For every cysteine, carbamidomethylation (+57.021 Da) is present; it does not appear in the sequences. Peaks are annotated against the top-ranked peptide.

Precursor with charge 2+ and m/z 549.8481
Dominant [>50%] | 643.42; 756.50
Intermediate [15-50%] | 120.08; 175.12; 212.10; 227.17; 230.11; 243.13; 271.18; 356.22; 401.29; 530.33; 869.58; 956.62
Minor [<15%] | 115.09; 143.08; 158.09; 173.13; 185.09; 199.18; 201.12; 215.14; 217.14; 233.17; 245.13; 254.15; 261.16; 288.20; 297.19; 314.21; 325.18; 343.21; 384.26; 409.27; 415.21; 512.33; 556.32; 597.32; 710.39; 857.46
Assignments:
643.42	y5
756.50	y6
530.33	y4
956.62	y8
243.13	internal-LE
401.29	y3
356.22	internal-LLE
212.10	b3-H2O
230.11	b3
869.58	y7
175.12	y1
227.17	internal-LL
271.18	y2-NH3
314.21	internal-SLL
115.09	a2
173.13	internal-SL-CO
143.08	b2
199.18	internal-LL-CO
288.20	y2
512.33	y4-H2O
215.14	internal-LE-CO
201.12	internal-SL
158.09	y1-NH3
384.26	y3-NH3
Hits:
* AASLLLEILR [very strong]
Mods: none | Molecular formula: C50H91N13O14 | Error: +0.7 ppm | Intensity explained: 83% | Organism: Oryctolagus cuniculus | Observed mass: 1097.682 Da

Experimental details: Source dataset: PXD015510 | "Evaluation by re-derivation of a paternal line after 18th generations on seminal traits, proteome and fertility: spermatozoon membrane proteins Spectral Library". The specimen is from Oryctolagus cuniculus cuniculus. Conditions of this sample: strain: paternal line R; material: spermatozoa. Enzyme used for proteolysis: trypsin. The instrument was TripleTOF 5600.